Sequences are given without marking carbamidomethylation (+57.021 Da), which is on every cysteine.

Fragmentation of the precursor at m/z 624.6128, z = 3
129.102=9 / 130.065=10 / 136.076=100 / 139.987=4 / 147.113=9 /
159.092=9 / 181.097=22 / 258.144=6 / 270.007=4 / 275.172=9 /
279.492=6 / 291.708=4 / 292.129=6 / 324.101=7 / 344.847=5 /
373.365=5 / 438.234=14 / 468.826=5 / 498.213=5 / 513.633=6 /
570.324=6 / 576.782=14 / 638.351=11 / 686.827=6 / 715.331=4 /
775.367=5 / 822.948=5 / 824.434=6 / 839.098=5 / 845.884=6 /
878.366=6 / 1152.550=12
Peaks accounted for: y1 +K (147.113); y2 +Q (275.172); y3 +Y (438.234); y5 +TV (638.351); y6 +W (824.434); y9 +PCA (1152.550); y9++ (576.782); b2 +YC (324.101); y1-H2O (129.102); y2-NH3 (258.144); y11-H2O++ (686.827); y14-H2O++ (845.884); int YQ (292.129); Imm-Y (136.076); Imm-W (159.092)
Peptide candidates:
#1 YCASHTPCAWTVYQK, probability 0.99
Molecular formula: C83H118N22O24S2 | Matched intensity: 68% | Bonds covered: 7 of 14 | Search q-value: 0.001 | From protein: Uncharacterized protein LOC113498760 (LOC113505298, A0A7E5WTX1) | Organism: Trichoplusia ni | Precursor neutral mass: 1870.817 Da | Stretches of unproven order: Y1-C2, A3-T6, P7-A9, T11-V12

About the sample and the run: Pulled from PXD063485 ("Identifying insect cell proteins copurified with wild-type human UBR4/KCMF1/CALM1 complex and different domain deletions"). Organism(s): Trichoplusia ni. Recorded for this sample: strain: High Five cells; material: purified recombinant human UBR4/KCMF1/CALM1 complex with copurified insect proteins; extract: HisTrap affinity and size-exclusion purification. Protease used: trypsin. Which instrument and fragmentation? Orbitrap Exploris 480 and HCD.